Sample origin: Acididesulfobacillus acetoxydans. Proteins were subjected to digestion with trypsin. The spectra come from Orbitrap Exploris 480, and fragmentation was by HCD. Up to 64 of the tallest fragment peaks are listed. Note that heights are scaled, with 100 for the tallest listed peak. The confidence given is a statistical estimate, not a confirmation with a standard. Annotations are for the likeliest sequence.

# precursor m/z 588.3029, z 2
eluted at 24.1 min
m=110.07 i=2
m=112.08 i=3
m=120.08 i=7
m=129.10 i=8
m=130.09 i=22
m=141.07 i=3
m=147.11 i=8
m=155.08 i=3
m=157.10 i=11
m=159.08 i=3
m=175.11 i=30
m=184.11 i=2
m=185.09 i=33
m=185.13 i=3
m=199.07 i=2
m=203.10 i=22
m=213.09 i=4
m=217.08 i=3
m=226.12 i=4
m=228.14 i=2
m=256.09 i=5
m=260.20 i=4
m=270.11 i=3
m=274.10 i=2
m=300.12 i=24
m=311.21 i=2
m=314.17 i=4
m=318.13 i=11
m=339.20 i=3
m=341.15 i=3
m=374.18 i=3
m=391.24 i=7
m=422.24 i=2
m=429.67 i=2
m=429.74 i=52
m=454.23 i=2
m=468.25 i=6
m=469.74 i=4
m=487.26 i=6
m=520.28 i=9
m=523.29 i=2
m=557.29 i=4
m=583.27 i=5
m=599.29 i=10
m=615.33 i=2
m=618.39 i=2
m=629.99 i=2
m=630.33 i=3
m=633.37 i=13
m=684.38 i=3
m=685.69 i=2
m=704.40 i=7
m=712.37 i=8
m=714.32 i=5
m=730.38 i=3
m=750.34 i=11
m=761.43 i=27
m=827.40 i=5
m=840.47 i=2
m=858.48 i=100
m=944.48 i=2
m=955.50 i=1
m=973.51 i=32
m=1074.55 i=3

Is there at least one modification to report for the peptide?
No reportable modification.

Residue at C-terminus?
Lysine (K)

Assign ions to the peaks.
y1 147.11 | y2 260.20 | y3 391.24 | y4 520.28 | y5 633.37 | y6 704.40 | y7 761.43 | y8 858.48 | y8++ 429.74 | y9 973.51 | y9++ 487.26 | y10 1074.55 | b2 203.10 | b3 318.13 | y1-H2O 129.10 | y1-NH3 130.09 | y8-H2O 840.47 | y9-H2O 955.50 | b2-H2O 185.09 | b3-H2O 300.12 | a2 175.11 | PG internal 155.08 | AL internal 185.13 | TD-H2O internal 199.07 | DP internal 213.09 | TD internal 217.08 | PGA internal 226.12 | DPG internal 270.11 | ALE internal 314.17 | PGAL internal 339.20 | DPGA internal 341.15 | LEM internal 374.18 | PGALE internal 468.25 | PGALEM internal 599.29

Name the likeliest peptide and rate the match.
  TTDPGALEMLK [99%]

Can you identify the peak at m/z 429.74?
The peak at m/z 429.74 comes from y8++, that is, the last 8 residues (PGALEMLK), charge 2+.